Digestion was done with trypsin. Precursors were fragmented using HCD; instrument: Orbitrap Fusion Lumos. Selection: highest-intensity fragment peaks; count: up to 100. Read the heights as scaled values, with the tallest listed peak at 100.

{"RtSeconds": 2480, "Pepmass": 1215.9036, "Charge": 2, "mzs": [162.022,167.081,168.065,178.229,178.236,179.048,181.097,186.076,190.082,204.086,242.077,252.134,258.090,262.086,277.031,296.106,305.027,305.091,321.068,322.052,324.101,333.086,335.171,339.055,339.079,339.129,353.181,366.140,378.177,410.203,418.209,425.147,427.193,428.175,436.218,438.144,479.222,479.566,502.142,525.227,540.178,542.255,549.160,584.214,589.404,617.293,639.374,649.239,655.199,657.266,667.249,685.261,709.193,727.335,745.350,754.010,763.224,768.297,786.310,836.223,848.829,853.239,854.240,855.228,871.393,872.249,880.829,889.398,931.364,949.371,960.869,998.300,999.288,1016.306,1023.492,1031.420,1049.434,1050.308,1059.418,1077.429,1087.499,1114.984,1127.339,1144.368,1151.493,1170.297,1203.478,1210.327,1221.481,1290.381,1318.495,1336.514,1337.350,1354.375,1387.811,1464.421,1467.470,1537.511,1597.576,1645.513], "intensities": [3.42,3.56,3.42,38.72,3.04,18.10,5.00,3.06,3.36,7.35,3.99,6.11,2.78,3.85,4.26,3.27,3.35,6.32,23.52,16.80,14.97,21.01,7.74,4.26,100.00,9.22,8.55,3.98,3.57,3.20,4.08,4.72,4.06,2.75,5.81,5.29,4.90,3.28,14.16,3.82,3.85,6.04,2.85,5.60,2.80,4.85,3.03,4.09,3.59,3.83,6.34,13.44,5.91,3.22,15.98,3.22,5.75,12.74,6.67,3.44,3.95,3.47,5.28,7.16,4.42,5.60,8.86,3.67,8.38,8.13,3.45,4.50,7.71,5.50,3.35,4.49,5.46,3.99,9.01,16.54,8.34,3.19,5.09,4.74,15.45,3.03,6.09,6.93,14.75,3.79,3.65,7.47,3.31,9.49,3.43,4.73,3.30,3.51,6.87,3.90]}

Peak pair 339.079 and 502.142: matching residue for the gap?
Delta = 163.063; match: tyrosine (Y) (residue mass 163.063).

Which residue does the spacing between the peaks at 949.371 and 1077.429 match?
The two peaks differ by 128.058; this matches glutamine (Q), residue mass 128.059.

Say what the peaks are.
179.05 [y1], 339.08 [y2], 502.14 [y3], 763.22 [y5], 1050.31 [y8], 1210.33 [y9], 1354.38 [y11], 1645.51 [y13], 333.09 [b3], 584.21 [b6], 685.26 [b7], 786.31 [b8], 949.37 [b9], 1077.43 [b10], 1221.48 [b12], 321.07 [y2-H2O], 1290.38 [y11-CH4SO], 1337.35 [y11-NH3], 1464.42 [y12-H2O], 667.25 [b7-H2O], 768.30 [b8-H2O], 931.36 [b9-H2O], 1059.42 [b10-H2O], 1203.48 [b12-H2O], 305.09 [a3], 657.27 [a7], 1049.43 [a10], 252.13 [internal PPG], 258.09 [internal C[Carbamidomethyl]P], 262.09 [internal M[Oxidation]N], 296.11 [internal YC[Carbamidomethyl]-CO], 324.10 [internal YC[Carbamidomethyl]], 353.18 [internal PPGT], 425.15 [internal M[Oxidation]NY], 438.14 [internal NYC[Carbamidomethyl]], 540.18 [internal DM[Oxidation]NY], 617.29 [internal PPGTTY]

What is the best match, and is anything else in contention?
GDC[Carbamidomethyl]PPGTTYQGSC[Carbamidomethyl]GDDM[Oxidation]NYC[Carbamidomethyl]C[Carbamidomethyl]
Posterior probability: 99%

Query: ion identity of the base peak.
That peak, m/z 339.079, is y2: the last 2 residues (CC), charge 1+.

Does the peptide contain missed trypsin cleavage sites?
None present.

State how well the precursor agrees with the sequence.
The deviation from the calculated m/z of 1215.9054 is -1.5 ppm.